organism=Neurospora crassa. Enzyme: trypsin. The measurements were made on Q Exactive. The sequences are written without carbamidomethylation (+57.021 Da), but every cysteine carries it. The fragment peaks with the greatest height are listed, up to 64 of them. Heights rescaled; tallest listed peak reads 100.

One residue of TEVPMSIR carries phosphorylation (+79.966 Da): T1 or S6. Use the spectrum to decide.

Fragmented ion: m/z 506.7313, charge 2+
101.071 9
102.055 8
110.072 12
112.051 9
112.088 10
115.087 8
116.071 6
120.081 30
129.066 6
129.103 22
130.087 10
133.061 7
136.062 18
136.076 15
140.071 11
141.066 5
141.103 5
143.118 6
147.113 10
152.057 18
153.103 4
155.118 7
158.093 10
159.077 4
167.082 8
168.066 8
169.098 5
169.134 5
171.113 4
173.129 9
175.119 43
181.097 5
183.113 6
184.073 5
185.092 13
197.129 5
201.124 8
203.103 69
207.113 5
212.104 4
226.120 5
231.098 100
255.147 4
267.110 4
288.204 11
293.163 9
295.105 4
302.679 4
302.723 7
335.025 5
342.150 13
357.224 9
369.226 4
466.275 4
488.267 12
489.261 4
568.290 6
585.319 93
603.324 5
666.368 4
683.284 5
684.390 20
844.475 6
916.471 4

Modified at S6: TEVPMS[Phospho]IR. When tested against b2 at 231.098, y5²⁺ at 342.150 and y5 at 683.284, the placement at S6 holds and the placement at T1 does not.

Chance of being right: 99%
Peaks accounted for: 102.055 is Imm-E, 112.088 is Imm-R-NH3, 158.093 is y1-NH3, 169.134 is internal VP-CO, 175.119 is y1, 197.129 is internal VP, 203.103 is a2, 231.098 is b2, 288.204 is y2, 293.163 is y5-H3PO4²⁺, 342.150 is y5²⁺, 357.224 is y3-H3PO4, 488.267 is y4-H3PO4, 585.319 is y5-H3PO4, 683.284 is y5, 684.390 is y6-H3PO4